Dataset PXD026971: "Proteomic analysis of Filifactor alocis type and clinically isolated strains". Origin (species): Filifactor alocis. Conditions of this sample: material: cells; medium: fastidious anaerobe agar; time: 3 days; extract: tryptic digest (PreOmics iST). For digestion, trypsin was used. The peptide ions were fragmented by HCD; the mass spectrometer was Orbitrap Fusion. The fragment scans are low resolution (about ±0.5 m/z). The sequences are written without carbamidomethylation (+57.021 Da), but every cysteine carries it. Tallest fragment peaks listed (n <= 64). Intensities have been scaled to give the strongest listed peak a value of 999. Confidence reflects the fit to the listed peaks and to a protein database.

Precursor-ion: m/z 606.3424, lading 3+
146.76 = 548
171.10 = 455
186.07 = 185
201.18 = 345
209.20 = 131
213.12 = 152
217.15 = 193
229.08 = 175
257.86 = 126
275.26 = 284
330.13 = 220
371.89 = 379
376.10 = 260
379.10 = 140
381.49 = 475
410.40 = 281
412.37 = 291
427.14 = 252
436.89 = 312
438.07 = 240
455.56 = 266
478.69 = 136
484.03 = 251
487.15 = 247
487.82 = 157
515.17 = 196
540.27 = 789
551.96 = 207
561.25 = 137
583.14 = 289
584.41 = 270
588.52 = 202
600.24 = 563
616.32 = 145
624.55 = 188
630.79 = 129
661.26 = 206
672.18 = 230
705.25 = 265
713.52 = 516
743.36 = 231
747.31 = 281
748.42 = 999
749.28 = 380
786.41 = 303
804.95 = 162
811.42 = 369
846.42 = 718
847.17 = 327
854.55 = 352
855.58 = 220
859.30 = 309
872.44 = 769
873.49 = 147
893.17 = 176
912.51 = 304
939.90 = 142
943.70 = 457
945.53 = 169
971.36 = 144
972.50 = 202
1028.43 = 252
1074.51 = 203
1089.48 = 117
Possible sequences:
#1 VTSKDVIEVVEMVLAGK	near certain
Elemental formula: C80H141N19O26S; Explained intensity: 23%; Bond coverage: 8 of 16; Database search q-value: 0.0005; Protein: Acetylglutamate kinase (argB, D6GTX9); Protein's organism: Filifactor alocis
Ions assigned:
146.76 = 548 n/a
171.10 = 455 n/a
186.07 = 185 y2-18
201.18 = 345 b2
209.20 = 131 n/a
213.12 = 152 n/a
217.15 = 193 n/a
229.08 = 175 n/a
257.86 = 126 n/a
275.26 = 284 y3
330.13 = 220 n/a
371.89 = 379 n/a
376.10 = 260 n/a
379.10 = 140 n/a
381.49 = 475 n/a
410.40 = 281 n/a
412.37 = 291 n/a
427.14 = 252 n/a
436.89 = 312 b8(2+)
438.07 = 240 n/a
455.56 = 266 n/a
478.69 = 136 n/a
484.03 = 251 n/a
487.15 = 247 y5
487.82 = 157 n/a
515.17 = 196 n/a
540.27 = 789 n/a
551.96 = 207 n/a
561.25 = 137 n/a
583.14 = 289 n/a
584.41 = 270 n/a
588.52 = 202 n/a
600.24 = 563 n/a
616.32 = 145 n/a
624.55 = 188 n/a
630.79 = 129 n/a
661.26 = 206 n/a
672.18 = 230 n/a
705.25 = 265 n/a
713.52 = 516 n/a
743.36 = 231 b7
747.31 = 281 y7
748.42 = 999 n/a
749.28 = 380 n/a
786.41 = 303 n/a
804.95 = 162 n/a
811.42 = 369 n/a
846.42 = 718 y8
847.17 = 327 n/a
854.55 = 352 n/a
855.58 = 220 n/a
859.30 = 309 y16(2+)
872.44 = 769 b8
873.49 = 147 b8+i
893.17 = 176 n/a
912.51 = 304 n/a
939.90 = 142 n/a
943.70 = 457 n/a
945.53 = 169 y9
971.36 = 144 b9
972.50 = 202 n/a
1028.43 = 252 n/a
1074.51 = 203 y10
1089.48 = 117 n/a